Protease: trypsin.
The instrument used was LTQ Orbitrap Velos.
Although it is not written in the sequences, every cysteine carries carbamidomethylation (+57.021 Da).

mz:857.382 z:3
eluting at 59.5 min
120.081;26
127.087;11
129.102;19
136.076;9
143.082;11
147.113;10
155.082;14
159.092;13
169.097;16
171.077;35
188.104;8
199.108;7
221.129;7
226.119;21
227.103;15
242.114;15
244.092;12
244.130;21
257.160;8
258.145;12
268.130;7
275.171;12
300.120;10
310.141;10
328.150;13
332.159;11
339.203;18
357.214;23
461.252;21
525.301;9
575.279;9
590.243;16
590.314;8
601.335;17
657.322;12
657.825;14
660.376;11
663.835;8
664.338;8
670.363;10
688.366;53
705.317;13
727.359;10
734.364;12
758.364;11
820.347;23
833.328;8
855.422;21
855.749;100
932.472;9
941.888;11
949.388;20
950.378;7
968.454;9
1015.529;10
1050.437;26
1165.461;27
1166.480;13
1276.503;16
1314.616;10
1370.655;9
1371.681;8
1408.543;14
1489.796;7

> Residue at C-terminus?
Lysine [K].

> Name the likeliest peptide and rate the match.
DKLPAYPETFDQDTEDDEWQK
Estimated confidence: 99%

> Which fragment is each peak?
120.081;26 F immonium
127.087;11 n/a
129.102;19 y(1)-H2O
136.076;9 Y immonium
143.082;11 n/a
147.113;10 y(1)
155.082;14 n/a
159.092;13 W immonium
169.097;16 internal PA
171.077;35 n/a
188.104;8 n/a
199.108;7 n/a
221.129;7 n/a
226.119;21 b(2)-H2O
227.103;15 b(2)-NH3
242.114;15 n/a
244.092;12 internal DQ
244.130;21 b(2)
257.160;8 y(2)-H2O
258.145;12 y(2)-NH3
268.130;7 n/a
275.171;12 y(2)
300.120;10 n/a
310.141;10 internal PET-H2O
328.150;13 internal PET
332.159;11 internal PAY
339.203;18 b(3)-H2O
357.214;23 b(3)
461.252;21 y(3)
525.301;9 b(5)
575.279;9 n/a
590.243;16 internal PETFD
590.314;8 n/a
601.335;17 n/a
657.322;12 n/a
657.825;14 n/a
660.376;11 a(6)
663.835;8 n/a
664.338;8 n/a
670.363;10 b(6)-H2O
688.366;53 b(6)
705.317;13 y(5)
727.359;10 n/a
734.364;12 n/a
758.364;11 n/a
820.347;23 y(6)
833.328;8 n/a
855.422;21 n/a
855.749;100 n/a
932.472;9 n/a
941.888;11 y(15)++
949.388;20 y(7)
950.378;7 n/a
968.454;9 n/a
1015.529;10 n/a
1050.437;26 y(8)
1165.461;27 y(9)
1166.480;13 n/a
1276.503;16 y(10)-NH3
1314.616;10 n/a
1370.655;9 n/a
1371.681;8 n/a
1408.543;14 y(11)
1489.796;7 n/a

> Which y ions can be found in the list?
y1, y2, y3, y5, y6, y7, y8, y9, y11 and y15.

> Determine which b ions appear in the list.
b2, b3, b5 and b6.